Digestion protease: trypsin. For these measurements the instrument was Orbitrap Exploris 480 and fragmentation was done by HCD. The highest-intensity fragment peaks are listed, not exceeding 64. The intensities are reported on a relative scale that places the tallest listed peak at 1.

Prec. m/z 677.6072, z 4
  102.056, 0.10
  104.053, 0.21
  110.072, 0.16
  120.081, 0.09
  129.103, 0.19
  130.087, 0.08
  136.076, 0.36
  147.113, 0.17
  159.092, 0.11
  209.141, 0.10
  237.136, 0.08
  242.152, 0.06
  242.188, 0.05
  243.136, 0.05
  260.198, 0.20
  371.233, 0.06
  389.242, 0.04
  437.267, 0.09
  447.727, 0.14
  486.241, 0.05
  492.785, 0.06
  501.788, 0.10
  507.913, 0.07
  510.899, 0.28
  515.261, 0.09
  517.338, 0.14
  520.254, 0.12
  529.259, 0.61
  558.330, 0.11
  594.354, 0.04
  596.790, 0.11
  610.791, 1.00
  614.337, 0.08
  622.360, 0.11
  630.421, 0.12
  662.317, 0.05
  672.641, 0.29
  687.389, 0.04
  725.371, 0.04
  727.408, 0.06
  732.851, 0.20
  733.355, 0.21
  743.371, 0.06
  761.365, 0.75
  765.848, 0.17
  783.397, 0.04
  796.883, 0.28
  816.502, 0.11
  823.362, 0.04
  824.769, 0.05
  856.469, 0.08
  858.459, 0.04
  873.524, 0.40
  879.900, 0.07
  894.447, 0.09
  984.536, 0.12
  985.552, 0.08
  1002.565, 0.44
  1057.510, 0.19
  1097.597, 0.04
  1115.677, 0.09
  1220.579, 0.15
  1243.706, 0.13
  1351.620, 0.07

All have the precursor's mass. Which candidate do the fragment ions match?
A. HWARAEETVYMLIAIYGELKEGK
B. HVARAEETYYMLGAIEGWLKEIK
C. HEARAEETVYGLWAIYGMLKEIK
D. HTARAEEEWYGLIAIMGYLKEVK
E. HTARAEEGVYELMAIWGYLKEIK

Chosen: B (HVARAEETYYMLGAIEGWLKEIK).

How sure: very high, 99%
Marked peaks:
102.056  imm(E)
104.053  imm(M)
110.072  imm(H)
129.103  y1-H2O
130.087  y1-NH3
136.076  imm(Y)
147.113  y1
159.092  imm(W)
209.141  a2
237.136  b2
242.152  internal-LGA
242.188  y2-H2O
243.136  internal-IE
260.198  y2
371.233  y3-H2O
389.242  y3
437.267  y7++
447.727  b8++
486.241  internal-IEGW
492.785  y8-H2O++
501.788  y8++
507.913  b13+++
517.338  y4
520.254  b9-H2O++
529.259  b9++
558.330  y9++
610.791  b10++
622.360  y11++
630.421  y5
732.851  b12++
733.355  b12++ M+1
761.365  b13++
796.883  b14++
816.502  y6
873.524  y7
894.447  b8
1002.565  y8
1057.510  b9
1220.579  b10
1243.706  y11
1351.620  b11